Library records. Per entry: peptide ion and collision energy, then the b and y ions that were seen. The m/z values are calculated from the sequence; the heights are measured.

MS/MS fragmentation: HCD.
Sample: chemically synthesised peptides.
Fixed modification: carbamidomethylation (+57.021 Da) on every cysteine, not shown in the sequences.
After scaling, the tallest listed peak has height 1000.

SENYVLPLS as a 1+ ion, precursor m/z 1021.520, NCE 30
217.082 / 170 "b2" | 316.187 / 750 "y3"
331.125 / 710 "b3" | 429.271 / 440 "y4"
494.188 / 1000 "b4" | 593.257 / 420 "b5"
706.341 / 120 "b6"

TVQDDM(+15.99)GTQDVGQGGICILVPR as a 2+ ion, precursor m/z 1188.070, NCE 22
175.119 / 10 "y1" | 272.172 / 1000 "y2"
329.182 / 20 "b3" | 371.240 / 280 "y3"
484.324 / 130 "y4" | 559.236 / 30 "b5"
597.408 / 60 "y5" | 757.439 / 140 "y6"
927.544 / 50 "y8" | 966.469 / 30 "y18 2+"
984.566 / 160 "y9" | 992.399 / 20 "b9"
1088.012 / 270 "y20 2+" | 1107.426 / 80 "b10"
1169.646 / 380 "y11" | 1206.494 / 190 "b11"
1268.714 / 100 "y12" | 1383.741 / 110 "y13"
1391.574 / 80 "b13" | 1511.800 / 60 "y14"
1618.701 / 80 "b16" | 1669.869 / 30 "y16"
1891.816 / 20 "b18"

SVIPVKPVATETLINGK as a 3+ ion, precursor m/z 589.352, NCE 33
147.113 / 240 "y1" | 187.108 / 1000 "b2"
204.134 / 140 "y2" | 300.192 / 130 "b3"
318.177 / 330 "y3" | 397.245 / 20 "b4"
431.261 / 280 "y4" | 544.345 / 150 "y5"
571.824 / 100 "y11 2+" | 635.872 / 450 "y12 2+"
645.393 / 340 "y6" | 724.940 / 100 "b14 2+"
733.932 / 310 "y14 2+" | 774.436 / 150 "y7"
781.961 / 30 "b15 2+" | 790.475 / 90 "y15 2+"
875.483 / 120 "y8" | 891.566 / 20 "b9"
946.520 / 130 "y9" | 1045.589 / 60 "y10"
1142.642 / 890 "y11" | 1270.737 / 50 "y12"
1369.805 / 20 "y13"